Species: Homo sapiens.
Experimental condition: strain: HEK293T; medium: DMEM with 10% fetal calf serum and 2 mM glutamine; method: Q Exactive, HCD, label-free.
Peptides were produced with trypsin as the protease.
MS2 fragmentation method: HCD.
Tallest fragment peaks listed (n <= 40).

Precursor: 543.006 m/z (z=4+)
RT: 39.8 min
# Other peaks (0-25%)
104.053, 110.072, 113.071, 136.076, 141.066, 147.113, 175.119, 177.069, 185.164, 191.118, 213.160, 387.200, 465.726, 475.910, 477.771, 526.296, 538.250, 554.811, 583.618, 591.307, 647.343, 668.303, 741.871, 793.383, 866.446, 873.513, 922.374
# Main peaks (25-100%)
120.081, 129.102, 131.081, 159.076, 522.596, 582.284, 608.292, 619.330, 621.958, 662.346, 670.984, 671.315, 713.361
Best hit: GTFDGDKLGDLKEEGDVMDK (highly likely)
Modified residues: none
Explained intensity: 45%
Bond coverage: 7 of 19
Protein match: Pumilio homolog 1 (PUM1, Q14671)
Residues: 259-278
Neutral mass: 2167.995 Da
Stretches of unproven order: G1-T2, G5-L8, G9-D10, L11-K12, E13-D19
Fragment annotation:
104.053,immonium M
120.081,immonium F
129.102,y1-H2O
131.081,a2
141.066,b2-H2O
147.113,y1
159.076,b2
582.284,y10++
583.618,y16+++
621.958,y17+++
668.303,y12++
670.984,y18+++
671.315,y18+++ isotope
922.374,y8